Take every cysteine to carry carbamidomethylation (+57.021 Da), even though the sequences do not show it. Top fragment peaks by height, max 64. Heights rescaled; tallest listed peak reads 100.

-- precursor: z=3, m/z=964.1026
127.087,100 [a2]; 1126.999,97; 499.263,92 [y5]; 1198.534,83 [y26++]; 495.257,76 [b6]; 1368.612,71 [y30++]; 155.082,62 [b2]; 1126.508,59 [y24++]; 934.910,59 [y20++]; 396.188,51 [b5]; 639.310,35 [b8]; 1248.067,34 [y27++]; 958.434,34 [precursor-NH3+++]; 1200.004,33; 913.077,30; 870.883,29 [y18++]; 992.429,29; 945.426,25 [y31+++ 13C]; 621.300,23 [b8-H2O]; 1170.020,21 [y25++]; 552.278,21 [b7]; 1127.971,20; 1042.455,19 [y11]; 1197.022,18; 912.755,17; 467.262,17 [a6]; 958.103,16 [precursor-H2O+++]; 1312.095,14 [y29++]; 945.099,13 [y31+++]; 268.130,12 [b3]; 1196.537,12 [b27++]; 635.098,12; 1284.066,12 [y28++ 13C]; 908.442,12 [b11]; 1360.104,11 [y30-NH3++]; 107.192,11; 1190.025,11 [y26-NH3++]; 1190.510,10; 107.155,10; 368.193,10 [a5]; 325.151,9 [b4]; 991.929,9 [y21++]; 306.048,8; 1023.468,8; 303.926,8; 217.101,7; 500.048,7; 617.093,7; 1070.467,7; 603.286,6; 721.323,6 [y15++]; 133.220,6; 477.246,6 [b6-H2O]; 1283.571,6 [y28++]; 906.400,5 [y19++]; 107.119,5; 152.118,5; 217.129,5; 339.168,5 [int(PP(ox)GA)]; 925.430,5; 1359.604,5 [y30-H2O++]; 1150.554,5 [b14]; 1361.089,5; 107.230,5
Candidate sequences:
#1 GPP(ox)GAVGSP(ox)GVNGAP(ox)GEAGRDGNP(ox)GSDGPP(ox)GR, 35%
Neutral mass: 2889.286 Da

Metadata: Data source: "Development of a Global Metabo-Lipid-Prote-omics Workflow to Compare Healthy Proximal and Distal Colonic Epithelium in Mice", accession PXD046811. Biological source: Mus musculus. Sample details: genotype: wild type; health: healthy. Digest: trypsin. Recorded with HCD fragmentation (instrument: Q Exactive HF-X).